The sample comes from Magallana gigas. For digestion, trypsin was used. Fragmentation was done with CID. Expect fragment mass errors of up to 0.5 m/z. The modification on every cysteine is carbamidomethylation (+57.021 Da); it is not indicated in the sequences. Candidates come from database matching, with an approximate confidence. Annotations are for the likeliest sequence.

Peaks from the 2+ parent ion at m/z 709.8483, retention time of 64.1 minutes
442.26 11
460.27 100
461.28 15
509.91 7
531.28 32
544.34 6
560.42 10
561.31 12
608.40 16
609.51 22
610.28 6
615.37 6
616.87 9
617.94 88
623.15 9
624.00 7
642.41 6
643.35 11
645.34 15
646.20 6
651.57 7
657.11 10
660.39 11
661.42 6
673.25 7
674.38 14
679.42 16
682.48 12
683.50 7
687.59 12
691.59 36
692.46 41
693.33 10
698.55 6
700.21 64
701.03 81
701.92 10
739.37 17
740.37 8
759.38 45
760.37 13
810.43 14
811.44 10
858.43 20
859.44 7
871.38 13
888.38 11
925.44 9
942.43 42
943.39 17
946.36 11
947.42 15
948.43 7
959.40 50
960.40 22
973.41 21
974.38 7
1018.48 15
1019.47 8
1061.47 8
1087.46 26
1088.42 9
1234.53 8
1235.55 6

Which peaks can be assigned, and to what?
460.27 = y4 | 531.28 = y5 +A | 645.34 = y6 +N | 759.38 = y7 +N | 858.43 = y8 +V | 973.41 = y9 +D | 1087.46 = y10 +N | 1234.53 = y11 +F | 617.94 = y11 2+ | 674.38 = y12 2+ +L | 561.31 = b5 | 660.39 = b6 +V | 888.38 = b8 +NN | 959.40 = b9 +A | 442.26 = y4-H2O | 642.41 = b6-H2O | 643.35 = b6-NH3 | 871.38 = b8-NH3 | 942.43 = b9-NH3 | 701.03 = p-H2O 2+ | 461.28 = y4 isotope | 646.20 = y6 isotope | 661.42 = b6 isotope | 760.37 = y7 isotope | 859.44 = y8 isotope | 943.39 = b9-NH3 isotope | 960.40 = b9 isotope | 974.38 = y9 isotope | 1088.42 = y10 isotope | 1235.55 = y11 isotope

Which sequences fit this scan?
ALFNDVNNAPTDK (secure)

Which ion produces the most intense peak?
It is y4 at m/z 460.27: the last 4 residues (PTDK), charge 1+.

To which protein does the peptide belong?
MACPF domain-containing protein (A0A8W8IH43), residues 516 to 528 (not unique: other genes encoding it, 1).

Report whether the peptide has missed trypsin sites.
No.

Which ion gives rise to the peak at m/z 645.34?
The peak at m/z 645.34 is the ion y6, which here means the last 6 residues (NAPTDK), charge 1+.